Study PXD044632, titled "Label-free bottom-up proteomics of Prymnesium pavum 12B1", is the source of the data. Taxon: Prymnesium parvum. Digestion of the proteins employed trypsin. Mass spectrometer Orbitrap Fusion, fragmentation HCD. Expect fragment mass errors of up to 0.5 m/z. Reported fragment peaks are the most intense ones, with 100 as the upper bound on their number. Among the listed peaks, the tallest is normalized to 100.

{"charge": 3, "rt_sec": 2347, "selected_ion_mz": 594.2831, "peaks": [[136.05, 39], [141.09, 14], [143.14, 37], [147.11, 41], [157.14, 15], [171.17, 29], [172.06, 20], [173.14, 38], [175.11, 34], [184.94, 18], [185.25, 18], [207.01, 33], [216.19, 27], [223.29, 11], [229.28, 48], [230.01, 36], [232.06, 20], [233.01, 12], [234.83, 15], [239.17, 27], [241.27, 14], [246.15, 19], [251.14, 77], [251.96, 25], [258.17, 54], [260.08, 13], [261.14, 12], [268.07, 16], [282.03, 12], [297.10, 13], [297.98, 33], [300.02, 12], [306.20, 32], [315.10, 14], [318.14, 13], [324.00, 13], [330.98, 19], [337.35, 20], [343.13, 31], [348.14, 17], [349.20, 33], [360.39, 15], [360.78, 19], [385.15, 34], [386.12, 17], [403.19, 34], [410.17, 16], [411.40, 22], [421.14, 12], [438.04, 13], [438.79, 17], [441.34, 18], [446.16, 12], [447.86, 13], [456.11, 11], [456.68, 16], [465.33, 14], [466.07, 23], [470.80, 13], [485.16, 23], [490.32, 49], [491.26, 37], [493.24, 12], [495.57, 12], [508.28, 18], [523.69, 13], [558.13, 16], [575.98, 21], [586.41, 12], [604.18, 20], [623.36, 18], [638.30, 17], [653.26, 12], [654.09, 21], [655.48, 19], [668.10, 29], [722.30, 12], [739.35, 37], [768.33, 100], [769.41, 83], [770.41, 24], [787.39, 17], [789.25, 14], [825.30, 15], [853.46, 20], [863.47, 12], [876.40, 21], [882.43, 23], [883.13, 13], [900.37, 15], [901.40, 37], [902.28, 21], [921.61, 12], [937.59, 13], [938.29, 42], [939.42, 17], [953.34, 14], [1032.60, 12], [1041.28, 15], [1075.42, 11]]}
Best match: SKNNNLGDGIDYSQQK - 0.99
PTMs: none
Calculated mass: 1779.8388 Da
Share of listed intensity explained: 21%
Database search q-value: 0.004
Protein match: Uncharacterized protein (AB1Y20_007605, A0AB34IVV2)
Precursor neutral mass: 1779.827 Da
Residues whose order the peaks leave open: S1-K2, N3-D8
Identified fragments:
imm(Y): 136.05
y1: 147.11
b2: 216.19
y2-NH3: 258.17
y3-H2O or y6^2+: 385.15
y3: 403.19
y4: 490.32
y5: 653.26
y6: 768.33
b9-H2O: 882.43
b9: 900.37
y8: 938.29
y8 isotope: 939.42